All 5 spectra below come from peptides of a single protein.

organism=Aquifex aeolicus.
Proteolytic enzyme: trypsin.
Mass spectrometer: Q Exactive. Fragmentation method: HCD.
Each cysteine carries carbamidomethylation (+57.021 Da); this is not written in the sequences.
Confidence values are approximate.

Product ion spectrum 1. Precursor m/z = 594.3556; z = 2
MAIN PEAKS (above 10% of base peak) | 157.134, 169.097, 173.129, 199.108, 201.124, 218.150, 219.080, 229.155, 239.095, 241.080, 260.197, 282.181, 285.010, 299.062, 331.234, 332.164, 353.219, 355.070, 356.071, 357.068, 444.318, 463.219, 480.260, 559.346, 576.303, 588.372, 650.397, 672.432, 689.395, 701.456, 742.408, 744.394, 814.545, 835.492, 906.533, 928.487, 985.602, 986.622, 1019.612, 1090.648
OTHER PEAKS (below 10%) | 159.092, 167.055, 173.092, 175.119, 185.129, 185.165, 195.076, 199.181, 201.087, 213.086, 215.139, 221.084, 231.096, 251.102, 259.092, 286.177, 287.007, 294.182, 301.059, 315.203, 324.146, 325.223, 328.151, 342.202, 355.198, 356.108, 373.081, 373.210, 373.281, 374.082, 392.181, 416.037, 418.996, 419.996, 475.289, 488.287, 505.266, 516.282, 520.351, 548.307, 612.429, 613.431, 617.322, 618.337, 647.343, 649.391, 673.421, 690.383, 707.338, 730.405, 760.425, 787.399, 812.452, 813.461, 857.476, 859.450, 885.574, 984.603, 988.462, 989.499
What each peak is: 218.150 [y2 +AK] | 331.234 [y3 +I] | 444.318 [y4 +I] | 559.346 [y5 +D] | 672.432 [y6 +L] | 835.492 [y7 +Y] | 906.533 [y8 +A] | 1019.612 [y9 +L] | 1090.648 [y10 +A] | 169.097 [b2 +PA] | 282.181 [b3 +L] | 353.219 [b4 +A] | 516.282 [b5 +Y] | 744.394 [b7 +LD] | 857.476 [b8 +I] | 201.124 [y2-NH3] | 325.223 [a4] | 488.287 [a5] | 342.202 [int LDI] | 392.181 [int YLD] | 463.219 [int AYLD] | 505.266 [int YLDI]
First choice: PALAYLDIIAK (0.99)

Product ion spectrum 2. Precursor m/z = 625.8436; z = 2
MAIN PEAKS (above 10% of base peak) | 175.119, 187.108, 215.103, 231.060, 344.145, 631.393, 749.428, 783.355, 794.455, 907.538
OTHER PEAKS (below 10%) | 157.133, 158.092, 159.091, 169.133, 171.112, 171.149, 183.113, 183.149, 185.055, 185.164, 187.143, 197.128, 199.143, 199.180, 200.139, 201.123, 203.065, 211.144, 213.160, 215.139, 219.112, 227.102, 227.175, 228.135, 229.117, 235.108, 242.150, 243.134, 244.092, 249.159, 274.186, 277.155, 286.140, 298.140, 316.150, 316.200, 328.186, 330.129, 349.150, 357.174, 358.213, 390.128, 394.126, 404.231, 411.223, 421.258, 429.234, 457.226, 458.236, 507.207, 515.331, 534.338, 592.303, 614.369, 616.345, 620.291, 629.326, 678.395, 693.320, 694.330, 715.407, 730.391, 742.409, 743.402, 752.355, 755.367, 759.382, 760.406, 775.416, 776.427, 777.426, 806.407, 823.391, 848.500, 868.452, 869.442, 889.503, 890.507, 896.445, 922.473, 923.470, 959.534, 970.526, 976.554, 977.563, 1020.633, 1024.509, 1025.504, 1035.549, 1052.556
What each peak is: 175.119 [y1 +R] | 274.186 [y2 +V] | 421.258 [y3 +F] | 534.338 [y4 +I] | 631.393 [y5 +P] | 316.200 [y5++] | 794.455 [y6 +Y] | 907.538 [y7 +I] | 1020.633 [y8 +L] | 231.060 [b2 +DD] | 344.145 [b3 +L] | 457.226 [b4 +I] | 620.291 [b5 +Y] | 158.092 [y1-NH3] | 404.231 [y3-NH3] | 614.369 [y5-NH3] | 777.426 [y6-NH3] | 890.507 [y7-NH3] | 203.065 [a2] | 316.150 [a3] | 429.234 [a4] | 183.149 [int PI-CO] | 199.180 [int LI-CO] | 201.123 [int DL-CO] | 211.144 [int PI] | 227.175 [int LI] | 229.117 [int DL] | 249.159 [int IY-CO] | 277.155 [int IY] | 358.213 [int PIF]
First choice: DDLIYPIFVR (0.99)

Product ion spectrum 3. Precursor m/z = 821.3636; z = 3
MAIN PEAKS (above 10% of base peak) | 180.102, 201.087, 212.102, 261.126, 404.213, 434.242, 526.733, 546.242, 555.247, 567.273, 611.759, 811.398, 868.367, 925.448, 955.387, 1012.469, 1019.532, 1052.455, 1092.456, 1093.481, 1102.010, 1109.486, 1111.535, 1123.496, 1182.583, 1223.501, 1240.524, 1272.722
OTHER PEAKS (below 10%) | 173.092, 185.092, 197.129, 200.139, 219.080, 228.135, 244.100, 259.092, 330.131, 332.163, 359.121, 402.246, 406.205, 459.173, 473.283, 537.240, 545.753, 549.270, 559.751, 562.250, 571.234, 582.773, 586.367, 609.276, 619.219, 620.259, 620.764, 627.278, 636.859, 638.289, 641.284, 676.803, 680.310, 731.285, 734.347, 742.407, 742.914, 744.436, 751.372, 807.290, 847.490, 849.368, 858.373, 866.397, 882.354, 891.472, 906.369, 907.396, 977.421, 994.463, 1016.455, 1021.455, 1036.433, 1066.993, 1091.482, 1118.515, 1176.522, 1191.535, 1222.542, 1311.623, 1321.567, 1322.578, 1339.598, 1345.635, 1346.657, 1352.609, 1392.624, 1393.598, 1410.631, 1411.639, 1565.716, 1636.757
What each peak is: 434.242 [y4] | 549.270 [y5 +D] | 680.310 [y6 +M] | 868.367 [y8 +GM] | 1052.455 [y10 +PS] | 526.733 [y10++] | 1123.496 [y11 +A] | 562.250 [y11++] | 228.135 [b2 +QV] | 751.372 [b7] | 866.397 [b8 +N(+0.98)] | 994.463 [b10 +GA] | 1109.486 [b11 +D] | 555.247 [b11++] | 1240.524 [b12 +M] | 620.764 [b12++] | 1339.598 [b13 +V] | 1410.631 [b14 +A] | 734.347 [b7-NH3] | 849.368 [b8-NH3] | 977.421 [b10-NH3] | 1091.482 [b11-H2O] | 1092.456 [b11-NH3] | 546.242 [b11-H2O++] | 1223.501 [b12-NH3] | 611.759 [b12-H2O++] | 1322.578 [b13-NH3] | 1392.624 [b14-H2O] | 1393.598 [b14-NH3] | 200.139 [a2] | 173.092 [int AE-CO] | 185.092 [int PS] | 201.087 [int AE] | 359.121 [int N(+0.98)GAD] | 619.219 [int PSGMMD] | 1411.639 [b14 iso1]
First choice: QVVSHAEN(+0.98)GADMVAPSGMMDGMVK (0.98)

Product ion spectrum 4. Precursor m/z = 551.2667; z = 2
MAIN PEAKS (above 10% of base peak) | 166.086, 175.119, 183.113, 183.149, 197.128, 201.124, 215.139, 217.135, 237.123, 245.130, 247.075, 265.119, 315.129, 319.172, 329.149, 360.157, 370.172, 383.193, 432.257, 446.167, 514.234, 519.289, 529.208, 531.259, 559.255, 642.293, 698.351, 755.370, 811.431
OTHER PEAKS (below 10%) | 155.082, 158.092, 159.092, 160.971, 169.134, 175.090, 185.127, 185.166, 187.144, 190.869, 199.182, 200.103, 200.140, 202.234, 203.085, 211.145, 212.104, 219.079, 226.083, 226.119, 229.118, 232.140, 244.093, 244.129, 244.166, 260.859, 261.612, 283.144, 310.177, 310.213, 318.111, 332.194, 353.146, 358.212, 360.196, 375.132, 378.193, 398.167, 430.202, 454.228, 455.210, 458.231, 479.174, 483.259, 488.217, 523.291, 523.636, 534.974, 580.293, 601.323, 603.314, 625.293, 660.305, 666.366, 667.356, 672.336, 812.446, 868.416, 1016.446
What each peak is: 166.086 [y1 +F] | 329.149 [y2 +Y] | 430.202 [y3 +T] | 200.103 [b3 +AGA] | 315.129 [b4 +D] | 446.167 [b5 +M] | 559.255 [b6 +I] | 672.336 [b7 +I] | 755.370 [b8-H2O] | 531.259 [a6] | 244.093 [int GAD] | 318.111 [int ADM] | 360.157 [int DMI] | 375.132 [int GADM]
First choice: AGADMIITYF (0.99)

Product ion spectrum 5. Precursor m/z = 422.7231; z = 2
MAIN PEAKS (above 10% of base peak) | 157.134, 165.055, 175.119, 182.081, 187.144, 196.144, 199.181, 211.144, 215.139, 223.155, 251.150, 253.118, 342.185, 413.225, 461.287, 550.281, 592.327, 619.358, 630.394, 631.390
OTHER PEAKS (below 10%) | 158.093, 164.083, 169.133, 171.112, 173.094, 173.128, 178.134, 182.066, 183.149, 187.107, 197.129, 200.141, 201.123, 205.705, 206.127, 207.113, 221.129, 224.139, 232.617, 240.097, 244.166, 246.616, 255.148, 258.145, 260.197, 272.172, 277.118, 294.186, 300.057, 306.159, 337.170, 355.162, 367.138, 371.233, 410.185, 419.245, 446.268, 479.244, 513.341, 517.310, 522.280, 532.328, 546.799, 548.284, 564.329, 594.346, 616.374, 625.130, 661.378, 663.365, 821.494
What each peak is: 182.081 [y1 +Y] | 253.118 [y2 +A] | 251.150 [b2 +HI] | 461.287 [b4 +PI] | 592.327 [b5 +M] | 663.365 [b6 +A] | 223.155 [a2] | 564.329 [a5] | 342.185 [int PIM] | 413.225 [int PIMA]
First choice: HIPIMAY (0.85); alternatively none of these (0.15)

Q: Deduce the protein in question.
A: Delta-aminolevulinic acid dehydratase (hemB, O67876).

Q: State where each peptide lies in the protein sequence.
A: DDLIYPIFVR (32-41), QVVSHAENGADMVAPSGMMDGMVK (153-176), HIPIMAY (189-195), PALAYLDIIAK (252-262), AGADMIITYF (308-317).

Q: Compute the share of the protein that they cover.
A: The peptides cover 62 of the 330 residues, i.e. 19%.